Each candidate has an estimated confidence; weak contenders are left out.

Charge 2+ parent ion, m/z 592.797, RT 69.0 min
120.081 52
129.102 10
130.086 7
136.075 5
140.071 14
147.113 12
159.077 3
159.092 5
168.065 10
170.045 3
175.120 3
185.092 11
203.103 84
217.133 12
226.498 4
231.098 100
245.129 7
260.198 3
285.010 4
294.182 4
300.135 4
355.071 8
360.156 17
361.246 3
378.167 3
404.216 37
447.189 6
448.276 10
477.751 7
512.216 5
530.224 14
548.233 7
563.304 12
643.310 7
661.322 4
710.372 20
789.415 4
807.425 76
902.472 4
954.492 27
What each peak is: 120.08 [imm(F)]; 129.10 [y1-H2O]; 130.09 [y1-NH3]; 147.11 [y1]; 203.10 [a2]; 217.13 [FP-CO internal]; 231.10 [b2]; 245.13 [FP internal]; 260.20 [y2]; 360.16 [b3-H2O]; 361.25 [y3]; 378.17 [b3]; 404.22 [y7++]; 447.19 [PFDS internal]; 448.28 [y4]; 477.75 [y8++]; 548.23 [PFDST internal]; 563.30 [y5]; 661.32 [PFDSTI internal]; 710.37 [y6]; 789.42 [y7-H2O]; 807.43 [y7]; 954.49 [y8]
Candidate: TEFPFDSTIK, probability 0.99
Mods: none
Calculated mass: 1183.5761 Da
Share of listed intensity explained: 83%
Backbone bonds with an ion: 8 of 9
Neutral mass: 1183.579 Da
Order taken from the database: T1-E2

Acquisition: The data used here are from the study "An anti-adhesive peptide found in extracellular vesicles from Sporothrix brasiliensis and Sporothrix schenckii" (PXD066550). Species: Sporothrix sp. The enzyme used for digestion was trypsin. Instrument: Orbitrap Exploris 480 (fragmentation by HCD).